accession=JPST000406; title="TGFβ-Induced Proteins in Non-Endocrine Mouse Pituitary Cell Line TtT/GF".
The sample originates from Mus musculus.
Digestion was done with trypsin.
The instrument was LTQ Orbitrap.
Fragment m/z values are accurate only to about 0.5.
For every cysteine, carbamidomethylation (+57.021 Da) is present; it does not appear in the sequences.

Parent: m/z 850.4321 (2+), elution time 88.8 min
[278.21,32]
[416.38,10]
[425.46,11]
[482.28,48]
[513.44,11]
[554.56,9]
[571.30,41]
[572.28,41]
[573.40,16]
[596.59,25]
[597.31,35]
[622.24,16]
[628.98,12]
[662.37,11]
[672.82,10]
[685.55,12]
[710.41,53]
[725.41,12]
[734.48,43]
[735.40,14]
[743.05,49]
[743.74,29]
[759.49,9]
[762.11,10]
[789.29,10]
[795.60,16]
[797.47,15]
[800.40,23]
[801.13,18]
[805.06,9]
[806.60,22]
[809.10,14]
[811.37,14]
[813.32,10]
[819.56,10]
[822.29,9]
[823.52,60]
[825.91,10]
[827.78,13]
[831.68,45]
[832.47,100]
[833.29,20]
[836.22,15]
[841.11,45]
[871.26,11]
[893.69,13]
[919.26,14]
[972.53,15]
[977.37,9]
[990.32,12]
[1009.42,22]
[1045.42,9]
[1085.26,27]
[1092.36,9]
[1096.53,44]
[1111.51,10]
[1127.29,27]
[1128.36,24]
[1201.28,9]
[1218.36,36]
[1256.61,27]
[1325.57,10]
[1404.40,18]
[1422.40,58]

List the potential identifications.
TLTQCSWLLDGFPR[+6.0201]
Match probability: 99%
Other possibilities: none close

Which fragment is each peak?
278.21  y_2+ +PR[+6.0201]
482.28  y_4+ +GF
597.31  y_5+ +D
710.41  y_6+ +L
823.52  y_7+ +L
1009.42  y_8+ +W
1096.53  y_9+ +S
1256.61  y_10+ +C
628.98  y_10++
972.53  b_8-H2O+
841.11  precursor-H2O++

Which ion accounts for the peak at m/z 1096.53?
At m/z 1096.53 the ion is y_9+, which denotes the last 9 residues (SWLLDGFPR), charge 1+.

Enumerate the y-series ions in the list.
y2, y4, y5, y6, y7, y8, y9 and y10.

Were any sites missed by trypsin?
Missed sites: 0.

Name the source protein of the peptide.
GTP:AMP phosphotransferase AK3, mitochondrial (Ak3, Q9WTP7), residues 81 to 94.